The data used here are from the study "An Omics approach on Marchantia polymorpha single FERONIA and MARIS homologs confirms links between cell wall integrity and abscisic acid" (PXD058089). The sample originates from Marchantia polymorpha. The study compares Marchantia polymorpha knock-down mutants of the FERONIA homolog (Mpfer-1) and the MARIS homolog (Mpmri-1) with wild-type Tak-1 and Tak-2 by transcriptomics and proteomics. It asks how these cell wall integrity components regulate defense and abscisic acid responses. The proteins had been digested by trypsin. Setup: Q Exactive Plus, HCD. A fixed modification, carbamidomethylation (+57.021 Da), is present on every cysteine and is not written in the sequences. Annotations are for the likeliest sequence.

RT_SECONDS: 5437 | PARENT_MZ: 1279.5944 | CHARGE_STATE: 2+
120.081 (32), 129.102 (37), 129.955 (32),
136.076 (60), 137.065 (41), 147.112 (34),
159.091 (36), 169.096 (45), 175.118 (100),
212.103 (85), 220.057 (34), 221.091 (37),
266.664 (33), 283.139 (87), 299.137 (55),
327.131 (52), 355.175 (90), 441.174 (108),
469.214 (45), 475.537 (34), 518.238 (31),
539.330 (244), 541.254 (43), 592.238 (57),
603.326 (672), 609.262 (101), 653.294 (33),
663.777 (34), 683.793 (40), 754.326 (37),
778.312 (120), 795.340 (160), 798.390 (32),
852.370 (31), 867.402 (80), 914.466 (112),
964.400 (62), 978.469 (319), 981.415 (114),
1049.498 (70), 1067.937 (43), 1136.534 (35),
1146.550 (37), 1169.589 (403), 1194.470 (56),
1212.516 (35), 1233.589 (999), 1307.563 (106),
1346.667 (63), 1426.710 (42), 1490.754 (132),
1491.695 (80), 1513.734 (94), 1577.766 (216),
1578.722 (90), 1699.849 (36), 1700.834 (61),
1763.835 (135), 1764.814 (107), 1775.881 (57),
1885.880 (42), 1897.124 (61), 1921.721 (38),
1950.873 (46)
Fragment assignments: {"y1": 175.118, "y5": 603.326, "y8": 978.469, "y9": 1049.498, "y10": 1136.534, "y11": 1233.589, "y12": 1346.667, "y15": 1577.766, "y16": 1763.835, "b2": 327.131, "b3": 441.174, "b5": 609.262, "b6": 795.340, "b7": 981.415, "b10": 1212.516, "y5-64": 539.330, "y8-64": 914.466, "y11-64": 1169.589, "b5-17": 592.238, "b6-17": 778.312, "b7-17": 964.400, "b11-18": 1307.563, "a2": 299.137, "internal PA": 169.096, "internal NP": 212.103, "internal NPA": 283.139, "internal PAW": 355.175, "internal NPAW": 469.214, "internal PAWW": 541.254, "immonium Y": 136.076, "immonium W": 159.091}
Proposed peptides:
#1 YYNPAWWSGSIPSAPYDPM(ox)ALR | confident, 99%
Elemental formula: C120H164N28O33S
Calculated monoisotopic mass: 2557.1736 Da
Error: +0.2 ppm
Bond coverage: 12 of 21
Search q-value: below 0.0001
Measured neutral mass: 2557.174 Da